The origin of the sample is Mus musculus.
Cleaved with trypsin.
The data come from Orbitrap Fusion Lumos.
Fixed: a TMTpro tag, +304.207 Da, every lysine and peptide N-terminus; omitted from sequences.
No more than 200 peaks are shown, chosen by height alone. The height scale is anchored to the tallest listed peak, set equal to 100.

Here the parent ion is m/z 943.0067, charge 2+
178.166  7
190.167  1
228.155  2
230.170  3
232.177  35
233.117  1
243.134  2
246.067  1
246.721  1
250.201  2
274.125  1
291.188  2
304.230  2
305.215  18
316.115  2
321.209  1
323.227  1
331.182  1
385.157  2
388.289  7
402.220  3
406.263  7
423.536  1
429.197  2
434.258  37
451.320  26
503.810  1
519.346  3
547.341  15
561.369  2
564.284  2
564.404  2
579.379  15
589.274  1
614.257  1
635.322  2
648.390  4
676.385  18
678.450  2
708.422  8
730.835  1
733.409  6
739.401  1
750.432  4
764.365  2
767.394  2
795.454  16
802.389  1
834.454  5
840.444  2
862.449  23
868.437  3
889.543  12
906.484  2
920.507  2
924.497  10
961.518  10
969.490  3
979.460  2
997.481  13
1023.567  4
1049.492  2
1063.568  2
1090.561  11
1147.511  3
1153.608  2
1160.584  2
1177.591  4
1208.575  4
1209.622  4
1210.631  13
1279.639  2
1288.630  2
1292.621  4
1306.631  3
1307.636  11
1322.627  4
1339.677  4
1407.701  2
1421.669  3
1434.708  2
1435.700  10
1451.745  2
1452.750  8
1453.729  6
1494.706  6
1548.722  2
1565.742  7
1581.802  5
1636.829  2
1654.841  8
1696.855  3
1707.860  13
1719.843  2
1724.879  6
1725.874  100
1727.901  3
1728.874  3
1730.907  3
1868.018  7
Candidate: ELEGEVESEQK (confident)
PTMs: only the fixed ones
Chemical formula: C68[13C]14H135N15[15N]4O30
Calculated mass: 1883.9973 Da
Precursor error: +0.8 ppm
Intensity explained: 40%
Bond coverage: 10 of 10
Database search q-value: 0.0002
Observed mass: 1883.999 Da
Stretches of unproven order: none
Identified fragments: 305.215 tag ion, 316.115 internal-EGE, 406.263 a1, 429.197 internal-LEGE, 434.258 b1, 451.320 y1, 519.346 a2, 547.341 b2, 561.369 y2-H2O, 579.379 y2, 648.390 a3, 676.385 b3, 708.422 y3, 733.409 b4, 795.454 y4, 834.454 a5, 862.449 b5, 906.484 y5-H2O, 924.497 y5, 961.518 b6, 1023.567 y6, 1090.561 b7, 1177.591 b8, 1209.622 y8, 1288.630 b9-H2O, 1306.631 b9, 1451.745 y10